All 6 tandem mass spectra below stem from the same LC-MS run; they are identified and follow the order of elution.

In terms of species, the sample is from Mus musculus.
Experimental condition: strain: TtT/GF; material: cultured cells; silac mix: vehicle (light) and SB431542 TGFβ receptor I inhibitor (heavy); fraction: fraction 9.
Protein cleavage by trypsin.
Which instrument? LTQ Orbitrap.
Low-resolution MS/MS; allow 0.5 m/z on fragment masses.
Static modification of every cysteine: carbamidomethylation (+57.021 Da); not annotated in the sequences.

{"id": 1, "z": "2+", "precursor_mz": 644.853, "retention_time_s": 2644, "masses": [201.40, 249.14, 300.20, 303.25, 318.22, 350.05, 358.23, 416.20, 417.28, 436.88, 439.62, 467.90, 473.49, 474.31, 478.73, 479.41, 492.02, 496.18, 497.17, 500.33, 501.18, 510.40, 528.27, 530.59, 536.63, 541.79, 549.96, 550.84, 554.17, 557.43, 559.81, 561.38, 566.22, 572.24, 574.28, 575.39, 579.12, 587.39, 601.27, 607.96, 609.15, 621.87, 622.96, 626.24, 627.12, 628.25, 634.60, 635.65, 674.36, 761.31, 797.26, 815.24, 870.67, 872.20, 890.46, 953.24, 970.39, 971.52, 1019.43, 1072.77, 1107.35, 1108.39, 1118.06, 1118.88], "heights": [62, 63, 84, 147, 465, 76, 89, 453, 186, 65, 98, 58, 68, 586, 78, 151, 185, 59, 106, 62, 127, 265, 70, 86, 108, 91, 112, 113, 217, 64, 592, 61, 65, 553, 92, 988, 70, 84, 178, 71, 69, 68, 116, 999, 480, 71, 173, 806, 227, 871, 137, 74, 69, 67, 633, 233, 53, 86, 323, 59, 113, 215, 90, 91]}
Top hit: GIVEESVTGVHR(+6), confident, 99%
Modified residues: a heavy SILAC label on R12
Identified fragments: y2-H2O (300.20), y2 (318.22), y3 (417.28), y4 (474.31), a5 (500.33), y9++ (510.40), b5 (528.27), y10-H2O++ (550.84), y5-H2O (557.43), y10++ (559.81), y5 (575.39), prec-H2O++ (635.65), y6 (674.36), y7 (761.31), y8 (890.46), b10 (971.52), y9 (1019.43)

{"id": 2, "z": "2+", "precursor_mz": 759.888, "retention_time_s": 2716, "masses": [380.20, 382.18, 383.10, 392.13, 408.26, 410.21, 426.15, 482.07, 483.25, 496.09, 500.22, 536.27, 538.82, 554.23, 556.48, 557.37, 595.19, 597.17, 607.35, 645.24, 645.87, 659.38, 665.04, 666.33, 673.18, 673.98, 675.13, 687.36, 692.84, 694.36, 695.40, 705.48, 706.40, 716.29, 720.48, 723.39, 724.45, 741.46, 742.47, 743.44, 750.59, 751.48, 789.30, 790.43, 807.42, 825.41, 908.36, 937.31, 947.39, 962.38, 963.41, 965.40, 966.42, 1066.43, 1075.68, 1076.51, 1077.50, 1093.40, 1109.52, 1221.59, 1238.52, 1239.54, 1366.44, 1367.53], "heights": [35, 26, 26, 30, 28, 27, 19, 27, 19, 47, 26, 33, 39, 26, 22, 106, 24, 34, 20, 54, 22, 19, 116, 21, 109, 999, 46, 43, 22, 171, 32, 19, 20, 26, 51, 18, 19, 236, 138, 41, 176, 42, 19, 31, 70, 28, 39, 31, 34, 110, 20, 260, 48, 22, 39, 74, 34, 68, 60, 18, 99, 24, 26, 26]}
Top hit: GDGPVQGTIHFEQK(+6), confident, 99%
Modified residues: a heavy SILAC label on K14
Organism: Mus musculus
Identified fragments: y3-H2O (392.13), b5-H2O (408.26), y3 (410.21), b5 (426.15), b6-H2O (536.27), b6 (554.23), y4 (557.37), y12-H2O++ (665.04), y12++ (673.98), y5 (694.36), y5 iso1 (695.40), prec-H2O++ (750.59), y6-NH3 (790.43), b9 (825.41), y7 (908.36), y8-H2O (947.39), b10 (962.38), b10 iso1 (963.41), y8 (965.40), y8 iso1 (966.42), y9-NH3 (1076.51), y9-NH3 iso1 (1077.50), y9 (1093.40), b11 (1109.52), b12-NH3 (1221.59), b12 (1238.52), b12 iso1 (1239.54), b13 (1366.44), b13 iso1 (1367.53)

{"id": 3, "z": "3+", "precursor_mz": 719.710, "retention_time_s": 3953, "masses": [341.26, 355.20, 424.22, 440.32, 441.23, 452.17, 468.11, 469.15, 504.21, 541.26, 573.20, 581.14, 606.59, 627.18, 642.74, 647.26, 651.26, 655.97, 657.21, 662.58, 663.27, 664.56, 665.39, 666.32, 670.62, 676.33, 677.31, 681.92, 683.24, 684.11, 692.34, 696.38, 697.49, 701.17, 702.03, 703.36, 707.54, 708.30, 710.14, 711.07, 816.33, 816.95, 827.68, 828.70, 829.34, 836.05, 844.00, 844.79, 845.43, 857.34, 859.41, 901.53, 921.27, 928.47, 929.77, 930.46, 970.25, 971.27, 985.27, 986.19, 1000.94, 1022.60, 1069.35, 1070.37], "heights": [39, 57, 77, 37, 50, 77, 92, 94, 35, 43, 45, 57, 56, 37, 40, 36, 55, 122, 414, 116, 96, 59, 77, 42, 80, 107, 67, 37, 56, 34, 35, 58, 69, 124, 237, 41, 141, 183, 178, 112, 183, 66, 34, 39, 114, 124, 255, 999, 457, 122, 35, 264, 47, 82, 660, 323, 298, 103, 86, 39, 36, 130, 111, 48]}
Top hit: LGQGIGPIHLNEVQCTGTEK(+6), confident, 99%
Modified residues: a heavy SILAC label on K20
Organism: Mus musculus
Identified fragments: y4 (440.32), b5 (469.15), y5 (541.26), y11++ (642.74), b13-H2O++ (655.97), y18-H2O+++ (657.21), y18+++ (663.27), y6 (701.17), y14++ (816.33), y7 (829.34), y15-H2O++ (836.05), y15++ (844.79), b16++ (859.41), y16++ (901.53), y8 (928.47), y17++ (930.46), y19++ (1022.60)

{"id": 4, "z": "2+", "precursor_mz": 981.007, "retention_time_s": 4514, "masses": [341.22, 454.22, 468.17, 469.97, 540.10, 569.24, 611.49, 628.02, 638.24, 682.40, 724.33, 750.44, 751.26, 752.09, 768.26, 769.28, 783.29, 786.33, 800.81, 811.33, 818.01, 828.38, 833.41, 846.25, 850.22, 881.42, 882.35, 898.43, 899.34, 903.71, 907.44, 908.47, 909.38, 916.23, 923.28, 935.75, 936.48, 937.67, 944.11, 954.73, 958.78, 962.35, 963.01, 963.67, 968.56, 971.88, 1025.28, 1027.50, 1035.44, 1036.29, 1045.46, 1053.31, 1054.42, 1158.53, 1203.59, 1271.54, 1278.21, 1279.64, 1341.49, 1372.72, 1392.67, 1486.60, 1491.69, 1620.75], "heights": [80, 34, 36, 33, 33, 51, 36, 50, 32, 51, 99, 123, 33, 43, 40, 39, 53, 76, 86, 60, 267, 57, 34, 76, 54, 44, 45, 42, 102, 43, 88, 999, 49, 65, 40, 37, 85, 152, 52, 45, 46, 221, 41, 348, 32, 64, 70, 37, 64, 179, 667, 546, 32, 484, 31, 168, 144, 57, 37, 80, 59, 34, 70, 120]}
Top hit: FNVNNTILHPEIVECR(+6), confident, 99%
Modified residues: a heavy SILAC label on R16
Organism: Mus musculus
Identified fragments: y2 (341.22), y3 (469.97), y4 (569.24), y5 (682.40), b7-NH3 (786.33), y13++ (800.81), y6 (811.33), b8-H2O (898.43), b8-NH3 (899.34), y15++ (907.44), y7 (908.47), y7 iso1 (909.38), b8 (916.23), prec-H2O++ (971.88), y8-H2O (1027.50), b9-H2O (1035.44), b9-NH3 (1036.29), y8 (1045.46), b9 (1053.31), b9 iso1 (1054.42), y9 (1158.53), y10 (1271.54), b11 (1279.64), y11 (1372.72), b12 (1392.67), y12 (1486.60), b13 (1491.69), b14 (1620.75)

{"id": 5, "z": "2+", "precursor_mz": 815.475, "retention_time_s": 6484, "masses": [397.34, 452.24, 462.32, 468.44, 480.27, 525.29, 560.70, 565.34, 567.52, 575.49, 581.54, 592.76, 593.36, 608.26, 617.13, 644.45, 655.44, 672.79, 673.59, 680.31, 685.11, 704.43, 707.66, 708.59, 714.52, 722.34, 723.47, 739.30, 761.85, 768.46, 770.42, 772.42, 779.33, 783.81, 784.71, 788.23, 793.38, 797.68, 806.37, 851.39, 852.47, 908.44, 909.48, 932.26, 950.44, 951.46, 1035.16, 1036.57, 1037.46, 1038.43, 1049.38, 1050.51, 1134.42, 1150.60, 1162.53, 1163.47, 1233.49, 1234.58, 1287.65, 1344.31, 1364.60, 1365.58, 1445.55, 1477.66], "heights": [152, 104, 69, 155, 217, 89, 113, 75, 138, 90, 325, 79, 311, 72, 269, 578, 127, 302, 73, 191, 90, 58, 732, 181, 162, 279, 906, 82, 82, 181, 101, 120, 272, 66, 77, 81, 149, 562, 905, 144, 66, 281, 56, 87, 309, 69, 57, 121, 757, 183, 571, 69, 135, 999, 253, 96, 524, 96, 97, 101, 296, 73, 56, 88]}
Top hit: ALTGHLEEVVLAMLK(+6), confident, 99%
Modified residues: a heavy SILAC label on K15
Organism: Mus musculus
Identified fragments: y3 (397.34), a5 (452.24), b5-H2O (462.32), y4 (468.44), b5 (480.27), b10++ (525.29), a6 (565.34), y5 or b11++ (581.54), b6 (593.36), y11++ (644.45), y12++ (672.79), y6 (680.31), b7-H2O (704.43), b7 (722.34), y13++ (723.47), b14++ (739.30), y7 (779.33), prec-H2O++ (806.37), b8 (851.39), b8 iso1 (852.47), y8 (908.44), y8 iso1 (909.48), b9-H2O (932.26), b9 (950.44), b9 iso1 (951.46), y9 (1037.46), y9 iso1 (1038.43), b10 (1049.38), b10 iso1 (1050.51), y10 (1150.60), b11 (1162.53), b11 iso1 (1163.47), b12 (1233.49), b12 iso1 (1234.58), y11 (1287.65), b13 (1364.60), b13 iso1 (1365.58), y13 (1445.55), b14 (1477.66)

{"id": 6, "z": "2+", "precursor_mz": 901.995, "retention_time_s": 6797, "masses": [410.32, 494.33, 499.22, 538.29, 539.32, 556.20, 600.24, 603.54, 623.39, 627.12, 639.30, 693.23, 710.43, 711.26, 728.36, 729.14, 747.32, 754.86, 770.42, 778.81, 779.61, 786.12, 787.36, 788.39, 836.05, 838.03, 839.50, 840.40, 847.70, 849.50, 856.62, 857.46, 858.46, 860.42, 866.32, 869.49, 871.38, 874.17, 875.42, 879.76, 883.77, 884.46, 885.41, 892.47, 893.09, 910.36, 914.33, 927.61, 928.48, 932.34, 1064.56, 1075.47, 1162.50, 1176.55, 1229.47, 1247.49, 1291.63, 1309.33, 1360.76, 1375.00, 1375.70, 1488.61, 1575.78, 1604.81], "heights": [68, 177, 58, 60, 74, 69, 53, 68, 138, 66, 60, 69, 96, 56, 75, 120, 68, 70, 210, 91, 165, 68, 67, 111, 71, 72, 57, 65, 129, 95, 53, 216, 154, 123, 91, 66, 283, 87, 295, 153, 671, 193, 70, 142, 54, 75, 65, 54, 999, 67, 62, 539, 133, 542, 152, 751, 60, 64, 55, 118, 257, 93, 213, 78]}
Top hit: VQSLQATFGTFESLLR(+6), confident, 99%
Modified residues: a heavy SILAC label on R16
Organism: Mus musculus
Identified fragments: b4-H2O (410.32), y4 (494.33), b5-NH3 (539.32), b5 (556.20), y5 (623.39), b7-H2O (710.43), b7 (728.36), y6 (770.42), y14-H2O++ (779.61), y14++ (788.39), b8-H2O (857.46), b8-H2O iso1 (858.46), y7 (871.38), b8 (875.42), prec-H2O++ (893.09), y8 (928.48), b9 (932.34), y9 (1075.47), b11-H2O (1162.50), y10 (1176.55), y11 (1247.49), b12-H2O (1291.63), y12 (1375.70), y14 (1575.78), b15-H2O (1604.81)